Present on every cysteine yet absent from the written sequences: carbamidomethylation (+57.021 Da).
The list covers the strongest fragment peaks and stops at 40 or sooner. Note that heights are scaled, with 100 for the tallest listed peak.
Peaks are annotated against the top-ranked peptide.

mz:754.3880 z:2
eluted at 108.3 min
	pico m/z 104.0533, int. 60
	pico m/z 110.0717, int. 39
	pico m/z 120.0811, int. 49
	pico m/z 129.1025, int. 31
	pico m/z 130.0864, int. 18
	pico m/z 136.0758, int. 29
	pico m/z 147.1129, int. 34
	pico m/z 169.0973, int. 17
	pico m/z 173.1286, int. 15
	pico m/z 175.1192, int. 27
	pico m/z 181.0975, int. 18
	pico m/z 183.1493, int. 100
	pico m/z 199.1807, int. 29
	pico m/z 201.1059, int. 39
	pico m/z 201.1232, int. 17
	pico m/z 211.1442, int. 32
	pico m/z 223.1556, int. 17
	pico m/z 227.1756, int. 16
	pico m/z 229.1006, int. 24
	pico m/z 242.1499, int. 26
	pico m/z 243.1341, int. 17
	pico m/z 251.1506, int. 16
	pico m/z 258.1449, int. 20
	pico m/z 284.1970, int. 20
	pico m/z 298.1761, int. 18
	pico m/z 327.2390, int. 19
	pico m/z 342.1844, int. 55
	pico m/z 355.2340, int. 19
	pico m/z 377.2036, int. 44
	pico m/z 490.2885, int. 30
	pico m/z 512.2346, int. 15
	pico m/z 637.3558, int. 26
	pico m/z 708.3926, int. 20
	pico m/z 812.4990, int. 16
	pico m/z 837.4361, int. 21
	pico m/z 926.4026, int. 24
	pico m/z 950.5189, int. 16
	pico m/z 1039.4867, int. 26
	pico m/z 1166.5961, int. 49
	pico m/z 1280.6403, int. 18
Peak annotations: y1 147.11, y3 377.20, y4 490.29, y5 637.36, y6 708.39, y7 837.44, y8 950.52, y10 1166.60, b2 229.10, b3 342.18, y1-H2O 129.10, y1-NH3 130.09, y2-H2O 258.14, a2 201.11, internal IS-CO 173.13, internal PI-CO 183.15, internal IS 201.12, internal PI 211.14, internal EL 243.13, internal PIS 298.18, imm. M 104.05, imm. F 120.08
Hits:
#1 MPISELEAFLTEK, secure, 99%
Mods: none | Elemental formula: C68H110N14O22S | Bonds covered: 9 of 12 | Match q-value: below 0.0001 | Taxon: Staphylococcus aureus | Residues whose order the peaks leave open: M1-P2, S4-E5, T11-E12

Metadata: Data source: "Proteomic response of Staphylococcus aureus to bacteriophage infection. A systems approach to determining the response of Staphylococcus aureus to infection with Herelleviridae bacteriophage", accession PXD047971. The origin of the sample is Staphylococcus aureus. The study asks how a phage-resistant clinical Staphylococcus aureus strain of sequence type 239 responds to infection with a Herelleviridae phage. Exponential cultures were either infected with phage vB_SauM-515A1 at MOI 10 or left uninfected for 30 min, in three biological replicates, and analysed by proteomics alongside transcriptomics. Sample details: strain: SA191REV (sequence type 239); material: cells; medium: LB. Cleaved with trypsin. Recorded on Q Exactive HF.